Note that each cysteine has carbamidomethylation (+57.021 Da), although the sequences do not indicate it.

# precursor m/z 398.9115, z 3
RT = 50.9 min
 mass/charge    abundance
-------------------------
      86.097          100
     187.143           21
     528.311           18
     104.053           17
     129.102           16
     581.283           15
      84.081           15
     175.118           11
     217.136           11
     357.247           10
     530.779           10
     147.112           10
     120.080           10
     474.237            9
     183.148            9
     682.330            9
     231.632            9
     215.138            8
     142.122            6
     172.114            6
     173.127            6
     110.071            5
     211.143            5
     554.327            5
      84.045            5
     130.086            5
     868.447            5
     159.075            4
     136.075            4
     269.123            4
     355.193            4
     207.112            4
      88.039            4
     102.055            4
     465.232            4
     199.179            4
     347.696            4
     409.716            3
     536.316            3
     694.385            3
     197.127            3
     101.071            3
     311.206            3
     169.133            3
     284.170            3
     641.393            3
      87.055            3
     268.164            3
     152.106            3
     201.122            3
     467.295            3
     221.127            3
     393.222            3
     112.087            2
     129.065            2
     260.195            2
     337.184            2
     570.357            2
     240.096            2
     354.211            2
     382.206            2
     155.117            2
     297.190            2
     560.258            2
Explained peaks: y1 at 147.112, y2 at 260.195, y3 at 357.247, y5 at 528.311, y6 at 641.393, b3 at 297.190, b5 at 467.295, b6 at 554.327, y1-H2O at 129.102, y1-NH3 at 130.086, b4-NH3++ at 197.127, b6-H2O at 536.316, internal PLG at 268.164, internal GNP at 269.123, internal PLGS at 355.193, internal IGNP at 382.206, imm K-NH3 at 84.081, imm L/I at 86.097, imm N at 87.055
Potential peptides: {"KAPLGSIGNPIK": "98%"}
Calculated mass: 1193.7132 Da
Mass error: -0.4 ppm
Share of listed intensity explained: 45%
Bond coverage: 7 of 11
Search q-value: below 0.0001
Protein: Calpain 12 (capn12, A0A671VZW4)
Location: 16-27
Stretches of unproven order: K1-P3, L4-G5, G8-N9

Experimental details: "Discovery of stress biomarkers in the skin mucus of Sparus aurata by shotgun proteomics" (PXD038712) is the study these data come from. The biological source of the sample is Sparus aurata. Recorded for this sample: material: skin mucus; treatment: hypoxia. Proteins were digested with trypsin. MS/MS acquired on Q Exactive.